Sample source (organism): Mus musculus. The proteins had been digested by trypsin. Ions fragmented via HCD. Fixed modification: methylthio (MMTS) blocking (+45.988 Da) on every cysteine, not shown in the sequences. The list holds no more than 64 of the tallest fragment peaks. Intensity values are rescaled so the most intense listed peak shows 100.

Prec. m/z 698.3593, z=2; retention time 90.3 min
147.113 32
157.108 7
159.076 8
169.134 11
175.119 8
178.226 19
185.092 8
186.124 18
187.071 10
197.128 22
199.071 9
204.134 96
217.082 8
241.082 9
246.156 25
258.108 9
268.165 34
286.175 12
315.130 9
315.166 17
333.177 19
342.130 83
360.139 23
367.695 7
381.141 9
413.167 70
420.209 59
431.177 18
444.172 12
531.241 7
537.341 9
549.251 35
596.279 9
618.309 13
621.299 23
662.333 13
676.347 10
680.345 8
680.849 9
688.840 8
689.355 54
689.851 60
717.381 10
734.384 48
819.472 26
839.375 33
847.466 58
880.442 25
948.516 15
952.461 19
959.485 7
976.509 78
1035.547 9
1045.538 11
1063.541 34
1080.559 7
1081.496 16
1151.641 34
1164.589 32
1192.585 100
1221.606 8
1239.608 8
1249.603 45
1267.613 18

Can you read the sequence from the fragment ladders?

The precursor at m/z 698.3593 with charge 2+ has a neutral mass of 1394.704 Da.

y ladder, starting at 19.018 for water plus a proton, read from the C-terminus:
y1 147.113: +128.095 = K
y2 204.134: +57.021 = G
y3 333.177: +129.043 = E
y4 420.209: +87.032 = S
y5 549.251: +129.042 = E
y6 662.333: +113.082 = L/I
y? 1239.608: +577.275 = an unread stretch
Going from the last y ion to the whole peptide (MH+): 156.10 = R

Reading from the N-terminal end, the b series starts at a proton (1.007):
b? 621.299: +620.292 = an unread stretch
b? 734.384: +113.085 = L/I
b? 847.466: +113.082 = L/I
b? 976.509: +129.043 = E
b? 1063.541: +87.032 = S
b? 1192.585: +129.044 = E
b? 1249.603: +57.018 = G
Subtracting water and the last b ion from MH+: 128.10 = K

Joining the ladders at b 621.299 and y 1239.608: 464.19 = an unread stretch

Combined: R[464.19]LLESEGK. These steps give only the mass of each gap. L stands for leucine or isoleucine, which have the same mass.

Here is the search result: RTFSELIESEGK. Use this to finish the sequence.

464.19: TFSE, 464.191 by calculation
Whole peptide: calculated 1394.704 Da, measured 1394.704.

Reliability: 0.99
Matched peaks: 147.11 is y1 | 159.08 is int(EG-CO) | 186.12 is y2-H2O | 187.07 is int(EG) | 199.07 is int(SE-H2O) | 204.13 is y2 | 217.08 is int(SE) | 315.17 is y3-H2O | 333.18 is y3 | 367.70 is b6^2 | 420.21 is y4 | 531.24 is y5-H2O | 549.25 is y5 | 621.30 is b5 | 662.33 is y6 | 689.36 is precursor-H2O^2 | 689.85 is precursor-NH3^2 | 734.38 is b6 | 819.47 is a7 | 847.47 is b7 | 948.52 is a8 | 959.49 is b8-NH3 | 976.51 is b8 | 1035.55 is a9 | 1045.54 is b9-H2O | 1063.54 is b9 | 1164.59 is a10 | 1192.59 is b10 | 1221.61 is y11-H2O | 1239.61 is y11 | 1249.60 is b11